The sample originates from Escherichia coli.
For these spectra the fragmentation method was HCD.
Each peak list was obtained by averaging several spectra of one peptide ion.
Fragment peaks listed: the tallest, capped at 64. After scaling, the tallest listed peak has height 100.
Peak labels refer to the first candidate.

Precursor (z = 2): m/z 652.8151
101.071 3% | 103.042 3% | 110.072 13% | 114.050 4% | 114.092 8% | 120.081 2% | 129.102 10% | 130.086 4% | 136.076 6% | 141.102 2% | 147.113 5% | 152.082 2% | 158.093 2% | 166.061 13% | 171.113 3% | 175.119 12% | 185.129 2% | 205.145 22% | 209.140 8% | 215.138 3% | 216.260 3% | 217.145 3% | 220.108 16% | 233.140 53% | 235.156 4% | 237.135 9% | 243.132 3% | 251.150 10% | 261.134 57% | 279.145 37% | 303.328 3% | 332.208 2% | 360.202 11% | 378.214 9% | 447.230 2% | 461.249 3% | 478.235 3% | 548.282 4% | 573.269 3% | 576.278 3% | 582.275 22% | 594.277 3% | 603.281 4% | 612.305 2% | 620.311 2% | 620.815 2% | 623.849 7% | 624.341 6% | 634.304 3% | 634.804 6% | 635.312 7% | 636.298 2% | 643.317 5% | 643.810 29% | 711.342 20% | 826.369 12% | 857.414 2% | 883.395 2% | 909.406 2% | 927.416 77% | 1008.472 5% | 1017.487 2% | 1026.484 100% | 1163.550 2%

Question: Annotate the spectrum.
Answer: 175.119 = y1 +R | 447.230 = y4 +NAS | 548.282 = y5 +T | 711.342 = y6 +Y | 826.369 = y7 +D | 927.416 = y8 +T | 1026.484 = y9 +V | 1163.550 = y10 +H | 582.275 = y10^2 | 279.145 = b2 +(ac)-VH | 378.214 = b3 +V | 158.093 = y1-NH3 | 909.406 = y8-H2O | 1008.472 = y9-H2O | 573.269 = y10-H2O^2 | 261.134 = b2-H2O | 360.202 = b3-H2O | 461.249 = b4-H2O | 576.278 = b5-H2O | 114.092 = a1 | 251.150 = a2 | 643.810 = precursor-H2O^2 | 209.140 = HV-CO internal | 237.135 = HV internal | 110.072 = imm H | 136.076 = imm Y

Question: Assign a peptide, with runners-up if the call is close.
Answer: (ac)-VHVTDYTNASR
Est. probability: 99%
Not ruled out: none

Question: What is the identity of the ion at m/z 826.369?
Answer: m/z: 826.369 | Ion: y7 | Description: the last 7 residues (DYTNASR), charge 1+

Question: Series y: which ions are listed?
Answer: y1, y4, y5, y6, y7, y8, y9 and y10.

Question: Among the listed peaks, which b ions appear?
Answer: b2 and b3.